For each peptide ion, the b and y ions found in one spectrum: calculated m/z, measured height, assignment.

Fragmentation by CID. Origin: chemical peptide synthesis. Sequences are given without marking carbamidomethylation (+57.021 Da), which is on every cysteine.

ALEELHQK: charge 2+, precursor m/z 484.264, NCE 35
    147.113 (2) y1
    185.128 (22) b2
    263.161 (1) y4++
    275.171 (16) y2
    314.171 (6) b3
    327.682 (1) y5++
    392.203 (32) y6++
    411.211 (1) b7++
    412.230 (24) y3
    443.214 (9) b4
    448.745 (37) y7++
    525.314 (20) y4
    556.298 (6) b5
    654.357 (42) y5
    693.357 (36) b6
    783.400 (100) y6
    821.415 (15) b7
    896.484 (1) y7

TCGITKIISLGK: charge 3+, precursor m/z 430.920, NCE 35
    147.113 (1) y1
    159.113 (1) y3++
    202.629 (1) y4++
    204.134 (2) y2
    259.171 (2) y5++
    262.086 (16) b2
    315.713 (7) y6++
    317.218 (3) y3
    319.107 (3) b3
    331.171 (3) b6++
    379.760 (4) y7++
    387.713 (5) b7++
    404.250 (30) y4
    432.191 (1) b4
    444.255 (2) b8++
    486.826 (6) y9++
    487.771 (1) b9++
    515.337 (100) y10++
    517.334 (23) y5
    533.239 (3) b5
    544.313 (1) b10++
    572.823 (1) b11++
    595.352 (31) y11++
    630.419 (10) y6
    661.334 (7) b6
    758.513 (1) y7
    774.418 (4) b7
    859.561 (1) y8
    887.502 (1) b8
    974.534 (1) b9

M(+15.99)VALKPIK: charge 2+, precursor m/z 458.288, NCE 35
    147.113 (10) y1
    243.176 (1) y4++
    247.111 (21) b2
    260.197 (1) y2
    280.167 (1) b5++
    299.718 (1) y5++
    318.148 (36) b3
    335.237 (7) y6++
    357.250 (32) y3
    384.771 (4) y7++
    385.236 (4) b7++
    431.232 (29) b4
    485.345 (17) y4
    559.327 (5) b5
    598.429 (31) y5
    656.380 (1) b6
    669.466 (100) y6
    768.534 (6) y7
    769.464 (29) b7

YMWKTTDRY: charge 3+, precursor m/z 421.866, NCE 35
    182.081 (3) y1
    227.108 (1) y3++
    295.111 (8) b2
    305.146 (1) b4++
    328.156 (1) y5++
    338.182 (1) y2
    355.670 (1) b5++
    392.203 (3) y6++
    406.194 (2) b6++
    453.209 (2) y3
    463.707 (1) b7++
    481.190 (1) b3
    485.243 (100) y7++
    541.758 (12) b8++
    550.763 (31) y8++
    554.257 (3) y4
    609.285 (1) b4
    655.305 (5) y5
    710.333 (1) b5
    783.400 (1) y6
    969.479 (1) y7

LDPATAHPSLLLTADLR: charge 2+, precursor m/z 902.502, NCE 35
    288.203 (15) y2
    326.171 (1) b3
    397.208 (1) b4
    403.230 (1) y3
    474.267 (1) y4
    498.256 (1) b5
    502.264 (1) b10++
    549.830 (1) y10++
    569.293 (7) b6
    575.315 (4) y5
    615.348 (1) b12++
    618.359 (7) y11++
    653.878 (1) y12++
    688.399 (8) y6
    701.390 (1) b14++
    706.352 (31) b7
    739.920 (1) y14++
    758.904 (1) b15++
    801.483 (5) y7
    803.405 (2) b8
    845.960 (5) y16++
    890.437 (2) b9
    914.567 (1) y8
    1001.599 (7) y9
    1003.521 (3) b10
    1098.652 (100) y10
    1116.605 (3) b11
    1229.689 (2) b12
    1235.711 (31) y11
    1306.748 (8) y12
    1330.737 (1) b13
    1401.774 (2) b14
    1407.795 (3) y13
    1478.833 (1) y14
    1516.801 (22) b15
    1575.885 (1) y15
    1629.885 (1) b16
    1690.912 (1) y16

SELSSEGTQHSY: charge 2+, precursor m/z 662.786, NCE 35
    217.082 (30) b2
    269.113 (9) y2
    330.166 (30) b3
    406.172 (17) y3
    411.175 (1) y7++
    417.198 (22) b4
    454.691 (3) y8++
    498.207 (3) y9++
    504.230 (16) b5
    528.733 (9) b10++
    534.231 (14) y4
    554.749 (100) y10++
    572.249 (35) b11++
    619.270 (3) y11++
    633.273 (26) b6
    635.278 (36) y5
    690.294 (8) b7
    692.300 (97) y6
    791.342 (6) b8
    821.342 (38) y7
    908.374 (68) y8
    919.400 (10) b9
    995.406 (96) y9
    1056.459 (15) b10
    1108.491 (35) y10
    1143.491 (4) b11

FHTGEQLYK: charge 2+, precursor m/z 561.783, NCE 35
    222.106 (1) b4++
    276.163 (1) y4++
    285.135 (72) b2
    286.627 (1) b5++
    310.176 (4) y2
    369.195 (1) y6++
    386.182 (11) b3
    407.198 (1) b7++
    419.719 (1) y7++
    423.260 (2) y3
    443.204 (1) b4
    488.248 (21) y8++
    488.730 (4) b8++
    551.319 (4) y4
    572.246 (2) b5
    680.361 (2) y5
    700.305 (2) b6
    737.383 (28) y6
    813.389 (6) b7
    838.430 (100) y7
    975.489 (1) y8
    976.452 (7) b8

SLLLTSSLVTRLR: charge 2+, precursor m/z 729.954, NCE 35
    288.203 (11) y2
    314.207 (44) b3
    379.256 (6) y6++
    427.292 (15) b4
    444.304 (5) y3
    466.288 (6) y8++
    516.812 (9) y9++
    528.339 (33) b5
    545.352 (16) y4
    573.354 (27) y10++
    586.356 (8) b11++
    615.371 (37) b6
    629.896 (39) y11++
    644.420 (21) y5
    686.438 (100) y12++
    702.403 (47) b7
    757.504 (13) y6
    815.487 (6) b8
    844.536 (16) y7
    914.556 (70) b9
    931.568 (24) y8
    1015.603 (92) b10
    1032.616 (23) y9
    1145.700 (7) y10
    1171.704 (20) b11
    1258.784 (6) y11
    1284.789 (38) b12

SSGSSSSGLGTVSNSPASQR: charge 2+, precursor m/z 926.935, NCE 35
    303.178 (1) y2
    319.125 (1) b4
    390.210 (10) y3
    406.157 (1) b5
    461.247 (2) y4
    493.189 (1) b6
    552.276 (1) y11++
    558.299 (46) y5
    580.221 (2) b7
    637.242 (2) b8
    637.328 (2) y13++
    645.331 (35) y6
    680.844 (1) y14++
    724.360 (3) y15++
    750.326 (11) b9
    759.374 (19) y7
    767.876 (6) y16++
    807.348 (2) b10
    811.392 (3) y17++
    839.903 (13) y18++
    846.406 (100) y8
    883.419 (1) y19++
    945.475 (29) y9
    1007.464 (13) b12
    1046.522 (14) y10
    1094.496 (4) b13
    1103.544 (67) y11
    1208.539 (9) b14
    1216.628 (9) y12
    1273.650 (18) y13
    1295.571 (13) b15
    1360.682 (13) y14
    1392.624 (1) b16
    1447.714 (7) y15
    1463.661 (4) b17
    1534.746 (2) y16
    1550.693 (1) b18
    1621.778 (1) y17
    1678.751 (4) b19
    1678.799 (4) y18